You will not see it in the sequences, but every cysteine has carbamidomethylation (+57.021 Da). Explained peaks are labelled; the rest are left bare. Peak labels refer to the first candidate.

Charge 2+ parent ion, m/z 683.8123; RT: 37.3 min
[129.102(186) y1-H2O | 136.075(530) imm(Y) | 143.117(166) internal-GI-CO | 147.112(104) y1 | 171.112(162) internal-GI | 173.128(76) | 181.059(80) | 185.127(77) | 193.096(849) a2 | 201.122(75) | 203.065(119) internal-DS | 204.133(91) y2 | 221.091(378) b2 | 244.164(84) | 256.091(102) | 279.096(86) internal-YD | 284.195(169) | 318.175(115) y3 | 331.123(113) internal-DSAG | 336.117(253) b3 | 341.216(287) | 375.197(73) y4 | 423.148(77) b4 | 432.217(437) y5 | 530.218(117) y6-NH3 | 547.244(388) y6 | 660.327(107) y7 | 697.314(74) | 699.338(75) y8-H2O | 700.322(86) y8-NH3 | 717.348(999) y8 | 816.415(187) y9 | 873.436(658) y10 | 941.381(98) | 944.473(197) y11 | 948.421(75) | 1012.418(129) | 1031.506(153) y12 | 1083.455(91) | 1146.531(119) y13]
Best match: GYDSAGVGIDGGNGK (prob. 99%)
Elemental formula: C56H87N17O23 | Error: -4.4 ppm | Backbone bonds with an ion: 13 of 14 | Source protein: glutamine--fructose-6-phosphate transaminase (isomerizing) (GFPT1, A0A671UHW3) | Organism: Sparus aurata | Precursor neutral mass: 1365.610 Da

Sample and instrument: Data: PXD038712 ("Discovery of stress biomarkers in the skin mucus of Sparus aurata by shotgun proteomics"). organism=Sparus aurata. Protein digestion was performed with trypsin. Instrument: Q Exactive.